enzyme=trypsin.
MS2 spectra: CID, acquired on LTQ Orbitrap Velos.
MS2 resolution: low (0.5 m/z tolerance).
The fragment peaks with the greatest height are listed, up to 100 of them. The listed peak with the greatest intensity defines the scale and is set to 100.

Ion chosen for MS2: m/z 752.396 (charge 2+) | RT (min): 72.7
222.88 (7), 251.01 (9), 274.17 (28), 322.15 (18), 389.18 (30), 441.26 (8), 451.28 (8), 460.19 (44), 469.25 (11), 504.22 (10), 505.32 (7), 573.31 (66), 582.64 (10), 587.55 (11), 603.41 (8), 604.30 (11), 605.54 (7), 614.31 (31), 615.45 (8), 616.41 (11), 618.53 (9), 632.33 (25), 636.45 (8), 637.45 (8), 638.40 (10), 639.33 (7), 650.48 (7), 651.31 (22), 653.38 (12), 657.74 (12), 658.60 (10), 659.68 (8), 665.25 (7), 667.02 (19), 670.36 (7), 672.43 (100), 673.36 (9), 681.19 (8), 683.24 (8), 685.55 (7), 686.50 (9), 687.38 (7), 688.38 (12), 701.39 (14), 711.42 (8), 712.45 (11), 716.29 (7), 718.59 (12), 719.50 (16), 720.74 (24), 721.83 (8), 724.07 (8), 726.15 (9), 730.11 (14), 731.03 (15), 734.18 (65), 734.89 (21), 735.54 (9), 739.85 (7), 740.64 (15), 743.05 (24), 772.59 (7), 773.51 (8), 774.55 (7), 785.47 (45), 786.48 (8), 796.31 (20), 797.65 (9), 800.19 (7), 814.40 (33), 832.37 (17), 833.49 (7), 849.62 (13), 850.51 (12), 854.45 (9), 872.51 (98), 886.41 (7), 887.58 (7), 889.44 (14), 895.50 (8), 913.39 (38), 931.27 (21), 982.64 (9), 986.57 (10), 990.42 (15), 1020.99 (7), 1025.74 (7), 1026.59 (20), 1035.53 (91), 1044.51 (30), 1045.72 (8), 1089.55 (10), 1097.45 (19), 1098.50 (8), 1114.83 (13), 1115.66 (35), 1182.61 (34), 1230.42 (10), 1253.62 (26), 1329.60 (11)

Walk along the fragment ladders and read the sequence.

For the precursor at m/z 752.396 in charge state 2+, the neutral mass is 1502.777 Da.

Start at 19.018 (water plus a proton) and follow the y series from the C-terminus:
y2 274.17: +255.15 = possibly R + V
y3 389.18: +115.01 = D
y4 460.19: +71.01 = A
y5 573.31: +113.12 = L/I
y6 672.43: +99.12 = V
y7 785.47: +113.04 = L/I
y8 872.51: +87.04 = S
y9 1035.53: +163.02 = Y
y10 1182.61: +147.08 = F
y11 1253.62: +71.01 = A
Beyond the last y ion, up to the whole peptide (MH+): 250.16 = possibly C + F, or C + M(+15.99), or H + L/I, or S + Y

b series read N-terminus first; origin at a proton (1.007):
b2 251.01: +250.00 = possibly C + F, or C + M(+15.99), or H + L/I, or S + Y
b3 322.15: +71.14 = A
b4 469.25: +147.10 = F
b5 632.33: +163.08 = Y
b7 832.37: +200.04 = possibly A + E, or C + P, or L/I + S, or T + V
b9 1044.51: +212.14 = possibly D + P, or L/I + V
b10 1115.66: +71.15 = A
b12 1329.60: +213.94 = possibly D + V, or L/I + T
MH+ - H2O - last b ion: 156.17 = R

Joining the ladders at b 1329.60 and y 274.17: 98.98 = V

That gives (250.00 Da)AFYSLVLADVR; these steps do not settle the rest. Mass does not tell L from I, so L stands for either.

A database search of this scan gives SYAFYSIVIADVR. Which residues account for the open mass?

250.00: SY, 250.095 by calculation
The peptide's calculated mass is 1502.777 Da.

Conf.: 0.99
Identified fragments:
672.43  y6
872.51  y8
1035.53  y9
573.31  y5
785.47  y7
460.19  y4
913.39  b8-H2O
1115.66  b10
1182.61  y10
814.40  b7-H2O
614.31  b5-H2O
389.18  y3
1044.51  b9
274.17  y2
1253.62  y11
632.33  b5
1026.59  b9-H2O
1097.45  b10-H2O
322.15  b3
832.37  b7
1329.60  b12
604.30  a5
469.25  b4
251.01  b2
854.45  y8-H2O
673.36  y6 isotope
441.26  a4
615.45  b5-H2O isotope
1098.50  b10-H2O isotope
786.48  y7 isotope
833.49  b7 isotope